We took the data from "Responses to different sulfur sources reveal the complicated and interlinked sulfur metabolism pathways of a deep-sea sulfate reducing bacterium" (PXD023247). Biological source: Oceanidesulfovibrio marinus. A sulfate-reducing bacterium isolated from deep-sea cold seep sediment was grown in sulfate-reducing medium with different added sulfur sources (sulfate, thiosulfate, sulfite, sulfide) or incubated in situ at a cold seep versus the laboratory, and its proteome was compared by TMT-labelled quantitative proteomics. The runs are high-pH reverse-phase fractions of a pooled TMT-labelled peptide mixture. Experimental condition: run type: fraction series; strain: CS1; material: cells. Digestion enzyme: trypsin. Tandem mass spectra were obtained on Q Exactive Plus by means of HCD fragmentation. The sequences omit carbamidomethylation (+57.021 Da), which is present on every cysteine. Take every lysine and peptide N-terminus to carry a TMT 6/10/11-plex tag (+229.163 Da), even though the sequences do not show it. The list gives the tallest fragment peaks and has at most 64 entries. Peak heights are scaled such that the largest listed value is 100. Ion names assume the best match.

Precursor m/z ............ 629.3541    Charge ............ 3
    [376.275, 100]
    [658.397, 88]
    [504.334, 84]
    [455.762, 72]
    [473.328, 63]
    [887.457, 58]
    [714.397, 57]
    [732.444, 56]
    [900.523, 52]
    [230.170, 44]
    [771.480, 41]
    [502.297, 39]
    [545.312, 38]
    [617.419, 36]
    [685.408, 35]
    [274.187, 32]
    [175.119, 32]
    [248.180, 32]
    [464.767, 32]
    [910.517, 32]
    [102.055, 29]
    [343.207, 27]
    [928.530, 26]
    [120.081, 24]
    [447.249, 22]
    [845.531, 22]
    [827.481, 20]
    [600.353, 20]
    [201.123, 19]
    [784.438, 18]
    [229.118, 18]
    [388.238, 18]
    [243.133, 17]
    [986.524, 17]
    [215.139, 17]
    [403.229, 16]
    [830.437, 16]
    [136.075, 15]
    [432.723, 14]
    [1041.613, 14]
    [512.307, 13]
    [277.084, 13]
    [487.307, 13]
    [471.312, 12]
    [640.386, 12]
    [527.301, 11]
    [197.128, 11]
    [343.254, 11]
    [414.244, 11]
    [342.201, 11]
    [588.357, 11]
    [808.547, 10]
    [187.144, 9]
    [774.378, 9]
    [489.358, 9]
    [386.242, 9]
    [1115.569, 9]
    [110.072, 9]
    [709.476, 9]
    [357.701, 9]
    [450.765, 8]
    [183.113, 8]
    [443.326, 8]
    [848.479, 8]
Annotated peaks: 175.119: y1 +R, 274.187: y2 +V, 403.229: y3 +E, 502.297: y4 +V, 830.437: y7 +DNV, 887.457: y8 +G, 986.524: y9 +V, 1115.569: y10 +E, 545.312: b3 +DIS, 658.397: b4 +I, 771.480: b5 +L, 900.523: b6 +E, 527.301: b3-18, 640.386: b4-18, 342.201: internal LEV, 102.055: imm. E, 230.170: tag ion
Candidate: DISILEVGDNVVEVR - firm, 99%
Modified residues: only the fixed ones
Chemical formula: C79[13C]4H141N20[15N]O28
Precursor error: +2.4 ppm
Bonds covered: 10 of 14
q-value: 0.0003
Species: Oceanidesulfovibrio marinus
Stretches of unproven order: D1-S3, D9-V11